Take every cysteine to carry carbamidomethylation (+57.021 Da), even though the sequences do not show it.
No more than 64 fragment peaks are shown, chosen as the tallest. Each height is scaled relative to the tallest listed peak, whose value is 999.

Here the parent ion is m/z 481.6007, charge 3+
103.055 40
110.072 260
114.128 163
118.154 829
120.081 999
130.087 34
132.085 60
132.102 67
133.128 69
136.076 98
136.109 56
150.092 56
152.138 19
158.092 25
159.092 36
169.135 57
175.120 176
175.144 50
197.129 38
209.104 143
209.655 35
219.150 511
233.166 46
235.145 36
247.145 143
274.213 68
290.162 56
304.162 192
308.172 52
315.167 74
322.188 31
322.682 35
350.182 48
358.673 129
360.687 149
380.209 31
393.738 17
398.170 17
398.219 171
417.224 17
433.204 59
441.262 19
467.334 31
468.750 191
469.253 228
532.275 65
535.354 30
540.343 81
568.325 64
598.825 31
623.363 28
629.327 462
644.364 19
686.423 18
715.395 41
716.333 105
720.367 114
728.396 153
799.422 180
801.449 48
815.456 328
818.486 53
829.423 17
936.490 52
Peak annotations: 110.072 Imm-H, 120.081 Imm-F, 158.092 y(1)-NH3, 169.135 int(VP-CO), 175.120 y(1), 197.129 int(VP), 209.104 int(HA), 219.150 a(2), 247.145 b(2), 304.162 y(2), 308.172 int(HAV), 315.167 y(5)(2+), 322.188 int(IHA), 322.682 b(5)(2+), 398.219 int(FIH), 433.204 y(3), 468.750 y(8)(2+), 469.253 int(FIHA), 532.275 y(4), 598.825 y(10)(2+), 629.327 y(5), 644.364 b(5), 715.395 b(6), 728.396 y(6), 936.490 y(8)
Suggested sequence: FVFIHAVPVEER [confident, 99%]
Calculated mass: 1441.7718 Da
Share of listed intensity explained: 56%
Bond coverage: 9 of 11
Measured neutral mass: 1441.780 Da
Stretches of unproven order: F1-V2, F3-I4

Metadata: The sample material stems from Homo sapiens. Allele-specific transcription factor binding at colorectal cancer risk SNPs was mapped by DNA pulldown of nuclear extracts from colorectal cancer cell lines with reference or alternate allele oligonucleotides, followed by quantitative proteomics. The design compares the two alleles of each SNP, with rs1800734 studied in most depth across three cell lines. Fragmented by HCD.